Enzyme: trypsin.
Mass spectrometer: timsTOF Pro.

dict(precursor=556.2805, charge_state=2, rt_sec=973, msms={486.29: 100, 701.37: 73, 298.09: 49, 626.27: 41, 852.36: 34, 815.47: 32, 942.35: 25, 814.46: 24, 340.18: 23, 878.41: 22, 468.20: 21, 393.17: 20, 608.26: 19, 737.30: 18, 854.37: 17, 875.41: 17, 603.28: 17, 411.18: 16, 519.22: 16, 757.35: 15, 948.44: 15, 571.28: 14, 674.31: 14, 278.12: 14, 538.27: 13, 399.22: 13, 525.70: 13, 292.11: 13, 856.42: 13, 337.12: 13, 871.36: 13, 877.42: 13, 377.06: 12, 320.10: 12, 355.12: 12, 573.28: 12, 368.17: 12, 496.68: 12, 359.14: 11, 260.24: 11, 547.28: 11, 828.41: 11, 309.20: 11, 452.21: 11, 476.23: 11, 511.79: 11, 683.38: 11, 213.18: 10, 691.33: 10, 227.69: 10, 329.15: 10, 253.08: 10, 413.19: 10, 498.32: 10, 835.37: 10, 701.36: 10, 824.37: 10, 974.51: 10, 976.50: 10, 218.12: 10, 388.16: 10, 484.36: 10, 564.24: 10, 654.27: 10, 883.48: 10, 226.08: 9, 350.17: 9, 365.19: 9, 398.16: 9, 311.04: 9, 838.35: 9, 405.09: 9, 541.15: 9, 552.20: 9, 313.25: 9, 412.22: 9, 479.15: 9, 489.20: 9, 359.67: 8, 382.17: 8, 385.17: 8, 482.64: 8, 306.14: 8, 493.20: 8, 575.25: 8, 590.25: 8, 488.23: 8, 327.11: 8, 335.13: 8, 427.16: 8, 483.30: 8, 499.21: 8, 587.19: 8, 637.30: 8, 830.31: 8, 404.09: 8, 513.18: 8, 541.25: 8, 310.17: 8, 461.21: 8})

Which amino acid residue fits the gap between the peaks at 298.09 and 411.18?
The spacing comes out at 113.09. That corresponds to leucine or isoleucine (L/I), residue mass 113.08.

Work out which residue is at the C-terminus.
It is lysine (K).

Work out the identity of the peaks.
y4 486.29; y7 +GGT 701.37; y8 +L 814.46; y9 +C[Carbamidomethyl] 974.51; b2 +HC[Carbamidomethyl] 298.09; b3 +L 411.18; b4 +G 468.20; b6 +GT 626.27; b8 +PE 852.36; y7-H2O 683.38; y8-NH3^2 399.22; b3-H2O 393.17; b6-H2O 608.26; a8 824.37; precursor-H2O^2 547.28; int(PEL) 340.18; int(GTPE) 385.17

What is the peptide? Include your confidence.
HC[Carbamidomethyl]LGGTPELK
Certainty: confident

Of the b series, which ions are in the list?
b2, b3, b4, b6 and b8.

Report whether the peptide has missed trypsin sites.
It has none.

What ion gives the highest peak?
The peak at m/z 486.29 comes from y4, that is, the last 4 residues (PELK), charge 1+.

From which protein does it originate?
Glutathione S-transferase omega (GSTO1, A0A674CLC1, Salmo trutta), residues 190 to 199.